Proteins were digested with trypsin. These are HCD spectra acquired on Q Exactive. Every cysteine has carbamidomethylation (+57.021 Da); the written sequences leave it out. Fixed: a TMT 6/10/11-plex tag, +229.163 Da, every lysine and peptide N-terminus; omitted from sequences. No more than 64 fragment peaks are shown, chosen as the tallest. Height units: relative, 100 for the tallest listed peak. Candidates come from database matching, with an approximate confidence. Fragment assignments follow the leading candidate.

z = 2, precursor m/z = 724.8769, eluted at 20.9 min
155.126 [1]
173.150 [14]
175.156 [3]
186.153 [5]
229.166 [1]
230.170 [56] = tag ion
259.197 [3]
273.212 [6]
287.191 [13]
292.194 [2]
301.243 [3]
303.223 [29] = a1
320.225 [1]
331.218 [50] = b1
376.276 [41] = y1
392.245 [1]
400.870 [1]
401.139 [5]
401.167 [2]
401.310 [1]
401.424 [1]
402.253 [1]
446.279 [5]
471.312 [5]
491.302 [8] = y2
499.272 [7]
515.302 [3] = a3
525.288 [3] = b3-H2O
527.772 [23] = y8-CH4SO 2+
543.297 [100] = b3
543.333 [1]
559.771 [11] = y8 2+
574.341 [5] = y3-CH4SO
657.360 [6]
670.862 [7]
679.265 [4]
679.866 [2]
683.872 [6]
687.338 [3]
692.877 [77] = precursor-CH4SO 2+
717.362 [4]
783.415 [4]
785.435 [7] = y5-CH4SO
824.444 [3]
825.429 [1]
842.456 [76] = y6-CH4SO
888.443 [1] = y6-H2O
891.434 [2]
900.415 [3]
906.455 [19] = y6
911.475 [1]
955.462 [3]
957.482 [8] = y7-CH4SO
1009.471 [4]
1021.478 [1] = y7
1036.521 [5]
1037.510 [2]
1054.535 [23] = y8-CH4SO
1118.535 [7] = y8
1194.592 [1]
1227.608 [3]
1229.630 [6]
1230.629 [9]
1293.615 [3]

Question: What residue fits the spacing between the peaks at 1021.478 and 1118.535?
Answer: It works out to 97.057, which fits proline (P) (residue mass 97.053).

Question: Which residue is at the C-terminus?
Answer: Lysine (K).

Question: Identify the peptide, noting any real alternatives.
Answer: TPN[Deamidated]GPNM[Oxidation]DK [95%]

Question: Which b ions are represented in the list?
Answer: b1 and b3.

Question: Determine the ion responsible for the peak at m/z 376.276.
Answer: mz=376.276; ion=y1; description=the last residue (K), charge 1+

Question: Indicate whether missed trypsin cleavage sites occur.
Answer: No site was missed.